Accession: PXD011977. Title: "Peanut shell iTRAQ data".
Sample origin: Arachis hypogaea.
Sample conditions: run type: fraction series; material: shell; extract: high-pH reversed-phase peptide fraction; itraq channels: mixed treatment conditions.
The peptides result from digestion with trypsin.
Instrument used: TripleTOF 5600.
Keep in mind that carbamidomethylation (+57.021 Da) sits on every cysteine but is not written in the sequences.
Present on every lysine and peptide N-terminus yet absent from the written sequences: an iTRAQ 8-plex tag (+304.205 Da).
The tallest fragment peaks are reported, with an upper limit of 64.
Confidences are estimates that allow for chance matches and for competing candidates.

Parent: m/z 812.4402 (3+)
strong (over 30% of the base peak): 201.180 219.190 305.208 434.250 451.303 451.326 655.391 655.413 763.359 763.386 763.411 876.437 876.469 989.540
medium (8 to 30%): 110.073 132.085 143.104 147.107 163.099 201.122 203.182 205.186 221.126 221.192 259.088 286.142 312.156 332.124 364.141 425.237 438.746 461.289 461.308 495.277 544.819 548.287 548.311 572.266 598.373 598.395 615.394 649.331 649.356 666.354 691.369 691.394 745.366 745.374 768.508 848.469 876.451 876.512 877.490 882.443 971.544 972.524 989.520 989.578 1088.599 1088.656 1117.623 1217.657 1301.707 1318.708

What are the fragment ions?
451.33 (y1 +K), 598.40 (y2 +F), 655.41 (y3 +G), 1117.62 (y7), 434.25 (b1 +E), 649.36 (b3 +NT), 763.39 (b4 +N), 876.47 (b5 +I), 989.54 (b6 +I), 1217.66 (b8 +VE), 1318.71 (b9 +T), 745.37 (b4-H2O), 971.54 (b6-H2O), 972.52 (b6-NH3), 1301.71 (b9-NH3)

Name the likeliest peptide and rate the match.
#1 ENTNIIVETFDSLGFK: 99%

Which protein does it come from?
Aminotransferase class I/classII large domain-containing protein (Ahy_A02g005786, A0A445E7W0), residues 564 to 579; number of other genes with the same peptide: 1.

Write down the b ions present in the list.
b1, b3, b4, b5, b6, b8 and b9.

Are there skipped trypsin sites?
No missed sites.